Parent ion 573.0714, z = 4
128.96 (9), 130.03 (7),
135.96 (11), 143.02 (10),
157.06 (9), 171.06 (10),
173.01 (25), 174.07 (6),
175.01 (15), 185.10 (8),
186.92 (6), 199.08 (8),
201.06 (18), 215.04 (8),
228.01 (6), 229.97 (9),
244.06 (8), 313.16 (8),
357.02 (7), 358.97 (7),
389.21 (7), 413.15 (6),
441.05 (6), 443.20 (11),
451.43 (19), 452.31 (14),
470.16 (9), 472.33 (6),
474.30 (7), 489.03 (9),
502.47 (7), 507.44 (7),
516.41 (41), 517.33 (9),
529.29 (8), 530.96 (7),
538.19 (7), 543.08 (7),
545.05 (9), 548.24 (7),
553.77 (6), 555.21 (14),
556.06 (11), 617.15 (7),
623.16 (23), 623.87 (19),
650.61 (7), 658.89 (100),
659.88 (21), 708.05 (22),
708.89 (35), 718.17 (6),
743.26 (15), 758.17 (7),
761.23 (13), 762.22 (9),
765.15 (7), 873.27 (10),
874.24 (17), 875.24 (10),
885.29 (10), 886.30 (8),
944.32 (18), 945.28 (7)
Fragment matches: y1 +R at 175.01, y4 +PIY at 548.24, y8++ at 516.41, y10++ +VD at 623.16, y11++ +A at 658.89, y13++ +IV at 765.15, b2 +KD at 244.06, b3 +L at 357.02, b4 +L at 470.16, b5 +F at 617.15, b7 +GS at 761.23, b8 +I at 874.24, y1-H2O at 157.06, y7-NH3 at 885.29, b7-H2O or b14++ at 743.26, immonium Y at 135.96, b8 13C at 875.24
Top hit: KDLLFGSIVAVDEPTRPIYR [almost certain, 99%]
Modifications: none | Calculated mass: 2288.2529 Da | Precursor mass error: +1.6 ppm | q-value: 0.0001 | Source protein: Chondroitin sulfate proteoglycan 4 (CSPG4, Q6UVK1) | Precursor neutral mass: 2288.256 Da | Order not fixed by the main ion series: K1-D2, G6-S7, V11-D12, E13-R16, P17-Y19

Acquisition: The sample originates from Homo sapiens. Experimental condition: run type: fraction series; material: subcutaneous adipose tissue; fraction: gel slice 1. Peptides were generated by digestion with trypsin. Acquisition instrument: Orbitrap Fusion Lumos. MS2 resolution: low (0.5 m/z tolerance).